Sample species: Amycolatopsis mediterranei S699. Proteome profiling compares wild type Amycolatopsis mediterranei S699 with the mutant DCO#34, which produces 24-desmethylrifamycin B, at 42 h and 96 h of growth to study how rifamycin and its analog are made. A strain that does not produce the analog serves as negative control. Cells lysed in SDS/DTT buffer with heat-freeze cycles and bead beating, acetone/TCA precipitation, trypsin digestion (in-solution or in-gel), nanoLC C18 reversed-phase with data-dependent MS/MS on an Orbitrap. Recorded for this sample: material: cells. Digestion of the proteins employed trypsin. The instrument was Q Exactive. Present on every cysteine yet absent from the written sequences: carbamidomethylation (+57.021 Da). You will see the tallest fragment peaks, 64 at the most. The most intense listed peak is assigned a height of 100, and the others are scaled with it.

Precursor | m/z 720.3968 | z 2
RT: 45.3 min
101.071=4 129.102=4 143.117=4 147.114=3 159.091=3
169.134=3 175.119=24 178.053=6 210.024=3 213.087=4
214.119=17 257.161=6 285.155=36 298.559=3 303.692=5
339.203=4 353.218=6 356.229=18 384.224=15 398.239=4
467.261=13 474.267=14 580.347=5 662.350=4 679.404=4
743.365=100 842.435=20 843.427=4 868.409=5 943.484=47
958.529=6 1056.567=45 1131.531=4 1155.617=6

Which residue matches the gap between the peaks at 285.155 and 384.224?
The gap is 99.069, which matches valine (V), residue mass 99.068.

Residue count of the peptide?
Peptide length = 15 residues.

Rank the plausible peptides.
GGVAVLTVPGDLADR, 99%

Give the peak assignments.
175.119 → y1
214.119 → b3
257.161 → a4
285.155 → b4
356.229 → a5
384.224 → b5
474.267 → y4
580.347 → b7-H2O
743.365 → y7
842.435 → y8
943.484 → y9
1056.567 → y10